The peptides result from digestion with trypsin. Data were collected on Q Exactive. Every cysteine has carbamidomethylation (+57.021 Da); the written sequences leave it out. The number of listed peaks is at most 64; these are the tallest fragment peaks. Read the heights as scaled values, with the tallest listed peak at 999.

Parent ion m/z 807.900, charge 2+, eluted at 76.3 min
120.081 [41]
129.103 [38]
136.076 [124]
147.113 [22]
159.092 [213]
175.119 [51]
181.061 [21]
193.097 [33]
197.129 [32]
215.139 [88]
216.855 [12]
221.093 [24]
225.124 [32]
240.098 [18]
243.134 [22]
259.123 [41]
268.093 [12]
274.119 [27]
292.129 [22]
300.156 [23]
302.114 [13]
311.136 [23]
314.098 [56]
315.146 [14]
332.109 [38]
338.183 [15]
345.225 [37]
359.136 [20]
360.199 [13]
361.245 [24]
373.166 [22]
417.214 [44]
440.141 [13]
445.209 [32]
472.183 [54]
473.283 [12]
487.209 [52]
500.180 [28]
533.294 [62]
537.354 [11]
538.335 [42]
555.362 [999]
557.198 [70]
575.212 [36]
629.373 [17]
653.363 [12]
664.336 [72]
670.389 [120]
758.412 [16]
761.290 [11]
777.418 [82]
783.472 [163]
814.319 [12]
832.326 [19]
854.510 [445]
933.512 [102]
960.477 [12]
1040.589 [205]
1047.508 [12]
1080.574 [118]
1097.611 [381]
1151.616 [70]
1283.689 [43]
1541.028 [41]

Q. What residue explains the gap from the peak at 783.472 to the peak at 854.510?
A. Between the peaks lies a gap of 71.038, matching alanine (A), for which the residue mass is 71.037.

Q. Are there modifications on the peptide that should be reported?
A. The answer is no.

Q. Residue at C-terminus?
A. Arginine (R).

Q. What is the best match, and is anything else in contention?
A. ESDWGWAIDPIGLR
Assignment confidence: high

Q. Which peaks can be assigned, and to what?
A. 159.092 = immonium W, 175.119 = y1, 274.119 = internal DW-CO, 302.114 = internal DW, 314.098 = b3-H2O, 315.146 = internal GWA, 332.109 = b3, 345.225 = y3, 359.136 = internal DWG, 500.180 = b4-H2O, 538.335 = y5-NH3, 555.362 = y5, 557.198 = b5-H2O, 575.212 = b5, 653.363 = y6-NH3, 670.389 = y6, 761.290 = b6, 783.472 = y7, 814.319 = b7-H2O, 832.326 = b7, 854.510 = y8, 1040.589 = y9, 1080.574 = y10-NH3, 1097.611 = y10, 1283.689 = y11
Probable second peptide in the scan: EIGYAFGVLMGDTLK, charge 2, m/z 807.42; its peaks: 147.113 = y1, 243.134 = b2, 300.156 = b3, 361.245 = y3, 533.294 = y5, 664.336 = y6, 777.418 = y7, 933.512 = y9, 1151.616 = y11